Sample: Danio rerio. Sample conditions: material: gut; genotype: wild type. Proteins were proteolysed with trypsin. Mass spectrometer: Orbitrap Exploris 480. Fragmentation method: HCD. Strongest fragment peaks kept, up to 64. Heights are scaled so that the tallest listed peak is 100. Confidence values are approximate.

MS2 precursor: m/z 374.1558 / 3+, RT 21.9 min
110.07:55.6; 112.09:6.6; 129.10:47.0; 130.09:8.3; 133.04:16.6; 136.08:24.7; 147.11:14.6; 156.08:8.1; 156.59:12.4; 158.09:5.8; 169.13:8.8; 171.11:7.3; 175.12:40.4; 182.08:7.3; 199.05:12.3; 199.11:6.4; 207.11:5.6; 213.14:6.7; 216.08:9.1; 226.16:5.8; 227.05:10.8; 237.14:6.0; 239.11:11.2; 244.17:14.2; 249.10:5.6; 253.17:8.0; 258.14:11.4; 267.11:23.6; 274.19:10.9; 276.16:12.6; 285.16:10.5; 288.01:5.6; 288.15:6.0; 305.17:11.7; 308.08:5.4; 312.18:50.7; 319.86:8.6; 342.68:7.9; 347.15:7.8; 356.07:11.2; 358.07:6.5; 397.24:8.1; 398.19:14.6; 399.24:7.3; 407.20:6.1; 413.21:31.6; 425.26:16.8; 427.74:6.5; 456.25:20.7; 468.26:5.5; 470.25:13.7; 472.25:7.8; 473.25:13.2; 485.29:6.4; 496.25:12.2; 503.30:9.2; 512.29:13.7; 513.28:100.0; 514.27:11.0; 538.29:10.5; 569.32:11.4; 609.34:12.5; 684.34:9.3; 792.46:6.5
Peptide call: C(cam)M(ox)EDGSIHR [99%]
Monoisotopic mass: 1119.4437 Da; Precursor error: +1.6 ppm; Matched intensity: 35%; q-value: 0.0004; From protein: Succinate dehydrogenase [ubiquinone] flavoprotein subunit, mitochondrial (sdha, Q7ZVF3); Neutral mass: 1119.446 Da; Termini: one end was not made by the enzyme
Identified fragments:
y1	175.12
y2	312.18
y2 2+	156.59
y3	425.26
y3 2+	213.14
y4	512.29
y5	569.32
y5 2+	285.16
y6	684.34
y6 2+	342.68
y7 2+	407.20
b2	308.08
y1-NH3	158.09
y5-H2O 2+	276.16
y7-H2O 2+	398.19
a1	133.04
internal GSI	258.14
imm. H	110.07
imm. R-NH3	112.09